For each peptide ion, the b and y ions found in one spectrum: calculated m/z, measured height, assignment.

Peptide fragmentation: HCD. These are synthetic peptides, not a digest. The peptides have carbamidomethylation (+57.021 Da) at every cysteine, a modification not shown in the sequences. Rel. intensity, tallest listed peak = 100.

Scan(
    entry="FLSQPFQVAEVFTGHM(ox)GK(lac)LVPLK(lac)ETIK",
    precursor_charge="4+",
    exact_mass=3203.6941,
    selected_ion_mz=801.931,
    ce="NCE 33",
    Mz=np.array([900.5400,261.1598,147.1128,450.7737,361.2445,1112.6925,848.4301,490.2871,1369.8301,1246.6466,690.4033,999.6085,260.1969,348.1918,476.2504,720.3715,1018.5356,803.4873,573.3031]),
    relInt=np.array([100,50,24,20,18,15,12,10,10,9,9,7,7,7,7,7,6,5,5]),
    label=["y7","b2","y1","y7++","y3","y9","b7","y4","y11","b11","y5","y8","y2","b3","b4","b6","b9","y6","b5"]
)

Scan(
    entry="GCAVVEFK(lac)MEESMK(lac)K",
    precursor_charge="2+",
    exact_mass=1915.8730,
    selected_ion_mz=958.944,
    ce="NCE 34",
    Mz=np.array([347.2289,954.4271,565.3014,1301.6116,1154.5432,1430.6542,1529.7225,694.3440,147.1128,823.3866,478.2694,289.0965,388.1649]),
    relInt=np.array([100,74,68,58,54,52,50,50,41,34,31,21,18]),
    label=["y2","y7","y4","y9","y8","y10","y11","y5","y1","y6","y3","b3","b4"]
)

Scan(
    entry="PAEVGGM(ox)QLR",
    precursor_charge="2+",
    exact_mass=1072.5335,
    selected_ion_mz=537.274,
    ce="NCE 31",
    Mz=np.array([169.0972,298.1397,677.3399,905.4509,976.4880,776.4083,175.1190,397.2082,620.3185,339.1736,388.7078,416.2616,288.2030,563.2970,786.3451,899.4291,488.7477,658.2865,511.2511]),
    relInt=np.array([100,87,69,38,37,36,23,16,10,5,4,4,3,3,1,1,1,1,1]),
    label=["b2","b3","y6","y8","y9","y7","y1","b4","y5","y6++","y7++","y3","y2","y4","b8","b9","y9++","b7","b6"]
)

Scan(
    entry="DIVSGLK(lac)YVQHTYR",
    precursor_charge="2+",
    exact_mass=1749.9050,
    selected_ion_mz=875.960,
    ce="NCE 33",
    Mz=np.array([1423.7328,966.4792,229.1183,1166.5953,1336.7008,803.4158,704.3475,576.2889,712.3701,328.1867,439.2299,1279.6793,1522.8013,583.8013,761.9042,668.8541,338.1823,175.1190,472.2402,585.3243,640.3433,785.4404,415.2187,948.5037,1047.5721,818.4463,1413.7373,483.7432,1576.8005,1175.6306]),
    relInt=np.array([100,97,81,77,59,45,44,33,26,22,21,19,18,16,15,14,12,10,9,8,5,5,5,4,2,2,1,1,1,1]),
    label=["y11","y7","b2","y8","y10","y6","y5","y4","y11++","b3","y3","y9","y12","y8++","y12++","y10++","y2","y1","b5","b6","y9++","b7","b4","b8","b9","y13++","b12","y7++","b13","b10"]
)